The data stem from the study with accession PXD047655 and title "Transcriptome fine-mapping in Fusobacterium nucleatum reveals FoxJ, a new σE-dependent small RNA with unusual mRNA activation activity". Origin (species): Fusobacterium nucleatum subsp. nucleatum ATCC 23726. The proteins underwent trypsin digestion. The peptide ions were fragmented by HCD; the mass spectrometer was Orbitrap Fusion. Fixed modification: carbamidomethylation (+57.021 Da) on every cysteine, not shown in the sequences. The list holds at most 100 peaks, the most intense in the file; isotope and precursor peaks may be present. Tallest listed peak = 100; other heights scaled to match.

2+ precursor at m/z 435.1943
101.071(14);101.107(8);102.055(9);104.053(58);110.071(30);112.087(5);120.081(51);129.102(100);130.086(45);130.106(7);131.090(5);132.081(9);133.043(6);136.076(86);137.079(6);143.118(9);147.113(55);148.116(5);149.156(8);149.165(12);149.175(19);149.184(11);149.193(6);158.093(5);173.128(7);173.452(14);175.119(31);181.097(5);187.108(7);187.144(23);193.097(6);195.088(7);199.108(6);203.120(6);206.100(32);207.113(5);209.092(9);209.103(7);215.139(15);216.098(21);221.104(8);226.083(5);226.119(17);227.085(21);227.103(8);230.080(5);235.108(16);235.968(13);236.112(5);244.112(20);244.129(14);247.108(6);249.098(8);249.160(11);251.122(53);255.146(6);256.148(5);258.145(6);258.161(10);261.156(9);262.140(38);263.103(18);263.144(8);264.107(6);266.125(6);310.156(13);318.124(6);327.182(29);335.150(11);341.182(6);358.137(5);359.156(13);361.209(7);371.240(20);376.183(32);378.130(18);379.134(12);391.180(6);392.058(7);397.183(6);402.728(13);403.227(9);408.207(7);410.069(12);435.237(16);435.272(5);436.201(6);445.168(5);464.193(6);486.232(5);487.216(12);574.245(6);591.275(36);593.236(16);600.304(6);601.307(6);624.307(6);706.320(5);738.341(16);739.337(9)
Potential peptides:
  MFSQNDK	98%
Calculated mass: 868.3749 Da | Precursor error: -1.0 ppm | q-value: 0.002 | Taxon: Fusobacterium nucleatum | Observed mass: 868.374 Da
Matched peaks:
* 101.071 = immonium Q
* 101.107 = immonium K
* 104.053 = immonium M
* 120.081 = immonium F
* 129.102 = y1-H2O
* 130.086 = y1-NH3
* 130.106 = y1-H2O M+1
* 131.090 = y1-NH3 M+1
* 147.113 = y1
* 148.116 = y1 M+1
* 244.112 = y4-NH3²⁺
* 244.129 = y2-H2O
* 251.122 = a2
* 262.140 = y2
* 263.144 = y2 M+1
* 358.137 = internal-QND
* 359.156 = y3-NH3
* 376.183 = y3
* 445.168 = internal-SQND
* 486.232 = y4-H2O
* 487.216 = y4-NH3
* 574.245 = y5-NH3
* 591.275 = y5
* 738.341 = y6